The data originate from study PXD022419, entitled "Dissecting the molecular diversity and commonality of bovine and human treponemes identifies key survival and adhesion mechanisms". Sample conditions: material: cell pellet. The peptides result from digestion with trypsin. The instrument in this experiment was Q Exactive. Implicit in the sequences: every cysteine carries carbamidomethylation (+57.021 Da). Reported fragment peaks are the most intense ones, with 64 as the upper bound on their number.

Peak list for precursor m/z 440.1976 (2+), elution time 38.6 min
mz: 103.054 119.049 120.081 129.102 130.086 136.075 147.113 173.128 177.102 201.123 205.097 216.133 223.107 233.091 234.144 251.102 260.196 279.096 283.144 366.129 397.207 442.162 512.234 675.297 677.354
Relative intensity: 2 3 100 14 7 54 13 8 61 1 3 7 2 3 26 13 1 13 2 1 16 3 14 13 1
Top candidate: GFYDYSK (prob. 99%)
Modifications: none; Formula: C42H54N8O13; Calculated monoisotopic mass: 878.3810 Da; Precursor mass error: -0.4 ppm; Matched intensity: 95%; Bonds covered: 5 of 6; Observed mass: 878.381 Da; Residues the ladder does not order: G1-F2
Matched peaks: 147.11 (y1); 234.14 (y2); 397.21 (y3); 512.23 (y4); 675.30 (y5); 205.10 (b2); 129.10 (y1-H2O); 130.09 (y1-NH3); 216.13 (y2-H2O); 177.10 (a2); 223.11 (internal YS-CO); 233.09 (internal YS-H2O); 251.10 (internal YS); 279.10 (internal YD); 366.13 (internal DYS); 442.16 (internal YDY); 120.08 (imm. F); 136.08 (imm. Y)